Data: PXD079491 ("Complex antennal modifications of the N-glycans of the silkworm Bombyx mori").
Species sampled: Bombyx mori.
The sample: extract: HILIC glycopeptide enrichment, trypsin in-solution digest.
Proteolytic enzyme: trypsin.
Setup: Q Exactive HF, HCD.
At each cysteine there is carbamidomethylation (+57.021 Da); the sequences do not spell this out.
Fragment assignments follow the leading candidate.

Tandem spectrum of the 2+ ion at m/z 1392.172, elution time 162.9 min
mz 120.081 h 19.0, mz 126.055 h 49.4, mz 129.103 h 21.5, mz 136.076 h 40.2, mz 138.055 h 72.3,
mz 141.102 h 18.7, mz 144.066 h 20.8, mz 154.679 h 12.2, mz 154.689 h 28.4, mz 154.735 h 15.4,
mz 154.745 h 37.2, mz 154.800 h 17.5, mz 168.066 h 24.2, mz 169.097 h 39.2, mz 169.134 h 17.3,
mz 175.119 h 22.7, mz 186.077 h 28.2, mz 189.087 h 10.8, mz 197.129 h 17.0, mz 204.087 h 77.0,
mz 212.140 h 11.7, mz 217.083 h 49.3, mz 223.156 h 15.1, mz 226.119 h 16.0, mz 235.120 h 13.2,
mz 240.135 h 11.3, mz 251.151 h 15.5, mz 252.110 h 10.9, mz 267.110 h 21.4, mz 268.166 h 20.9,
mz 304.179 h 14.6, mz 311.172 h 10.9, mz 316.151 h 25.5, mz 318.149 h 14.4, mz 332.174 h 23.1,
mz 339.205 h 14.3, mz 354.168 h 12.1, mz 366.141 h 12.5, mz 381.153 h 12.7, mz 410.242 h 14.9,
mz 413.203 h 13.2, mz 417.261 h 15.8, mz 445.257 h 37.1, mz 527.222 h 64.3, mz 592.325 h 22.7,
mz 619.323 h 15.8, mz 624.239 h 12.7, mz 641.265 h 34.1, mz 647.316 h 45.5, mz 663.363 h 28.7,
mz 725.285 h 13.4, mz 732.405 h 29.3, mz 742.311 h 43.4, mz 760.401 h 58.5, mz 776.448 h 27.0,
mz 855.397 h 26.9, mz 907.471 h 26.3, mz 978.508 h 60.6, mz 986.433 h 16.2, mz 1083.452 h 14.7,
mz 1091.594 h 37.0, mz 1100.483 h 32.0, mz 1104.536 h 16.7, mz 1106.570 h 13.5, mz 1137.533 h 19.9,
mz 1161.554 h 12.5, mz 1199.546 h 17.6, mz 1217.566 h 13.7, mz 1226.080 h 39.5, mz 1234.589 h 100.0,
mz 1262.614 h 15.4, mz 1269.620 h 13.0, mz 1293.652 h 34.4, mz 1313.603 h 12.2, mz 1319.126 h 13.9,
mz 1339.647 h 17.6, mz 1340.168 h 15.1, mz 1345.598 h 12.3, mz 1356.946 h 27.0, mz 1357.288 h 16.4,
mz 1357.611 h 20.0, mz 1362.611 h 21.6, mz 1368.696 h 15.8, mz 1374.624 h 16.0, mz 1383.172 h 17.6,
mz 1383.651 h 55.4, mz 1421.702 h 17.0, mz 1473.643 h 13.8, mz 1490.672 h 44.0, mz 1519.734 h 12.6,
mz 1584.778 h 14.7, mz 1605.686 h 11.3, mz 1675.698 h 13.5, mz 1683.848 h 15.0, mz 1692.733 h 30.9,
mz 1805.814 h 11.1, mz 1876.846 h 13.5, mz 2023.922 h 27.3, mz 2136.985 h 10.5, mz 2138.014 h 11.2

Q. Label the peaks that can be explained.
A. 120.081: F immonium; 136.076: Y immonium; 169.134: int(VP-CO); 189.087: a2; 197.129: int(VP); 217.083: b2; 223.156: int(HI-CO); 235.120: int(PH); 251.151: int(HI); 252.110: int(NH); 267.110: int(HE); 316.151: b3; 332.174: int(PPH); 381.153: int(NHE); 413.203: b4; 445.257: int(PPHI); 527.222: y4; 592.325: int(PPHIF); 619.323: a6; 624.239: y5-NH3; 641.265: y5; 647.316: b6; 663.363: int(PPHIFA); 725.285: y6-NH3; 732.405: a7; 742.311: y6; 760.401: b7; 855.397: y7; 907.471: b8; 978.508: b9; 986.433: y8; 1083.452: y9-NH3; 1091.594: b10; 1100.483: y9; 1137.533: y20^2; 1199.546: y10; 1226.080: y22-NH3^2; 1234.589: y22^2; 1293.652: b12; 1319.126: b24^2; 1339.647: y24-H2O^2; 1345.598: y11-NH3; 1362.611: y11; 1383.651: precursor-NH3^2; 1421.702: b14; 1473.643: y13-NH3; 1490.672: y13; 1584.778: b15; 1605.686: y14; 1675.698: y15-NH3; 1683.848: b16; 1692.733: y15; 1805.814: y16; 1876.846: y17; 2023.922: y18; 2136.985: y19

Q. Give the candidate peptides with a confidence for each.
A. SEVPPHIFAISDGAYVNMLTNHENQ
P(correct): 0.99